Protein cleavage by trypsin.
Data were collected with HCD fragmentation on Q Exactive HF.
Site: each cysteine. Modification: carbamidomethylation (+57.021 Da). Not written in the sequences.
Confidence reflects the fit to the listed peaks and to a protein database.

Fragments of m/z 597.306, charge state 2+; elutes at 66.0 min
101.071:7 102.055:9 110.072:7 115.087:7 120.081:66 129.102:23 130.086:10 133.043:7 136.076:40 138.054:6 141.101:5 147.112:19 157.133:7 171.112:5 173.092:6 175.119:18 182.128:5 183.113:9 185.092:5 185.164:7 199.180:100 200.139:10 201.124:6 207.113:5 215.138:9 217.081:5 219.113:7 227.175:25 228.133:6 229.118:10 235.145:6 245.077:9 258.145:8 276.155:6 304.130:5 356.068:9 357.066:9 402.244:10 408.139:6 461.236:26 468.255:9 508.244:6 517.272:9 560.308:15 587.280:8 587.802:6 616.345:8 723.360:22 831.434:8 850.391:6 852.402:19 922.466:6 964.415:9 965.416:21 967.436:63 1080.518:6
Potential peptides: {"LLDEYVGQEK": "firm, 99%"}
PTMs: none | Formula: C53H84N12O19 | Calculated mass: 1192.5976 Da | Intensity explained: 57% | Bond coverage: 8 of 9 | Measured neutral mass: 1192.597 Da
Peaks accounted for:
101.071	immonium Q
102.055	immonium E
129.102	y1-H2O
130.086	y1-NH3
136.076	immonium Y
147.112	y1
199.180	a2
201.124	internal LD-CO
217.081	internal DE-CO
227.175	b2
229.118	internal LD
245.077	internal DE
258.145	y2-H2O
276.155	y2
408.139	internal DEY
461.236	y4
560.308	y5
723.360	y6
852.402	y7
967.436	y8
1080.518	y9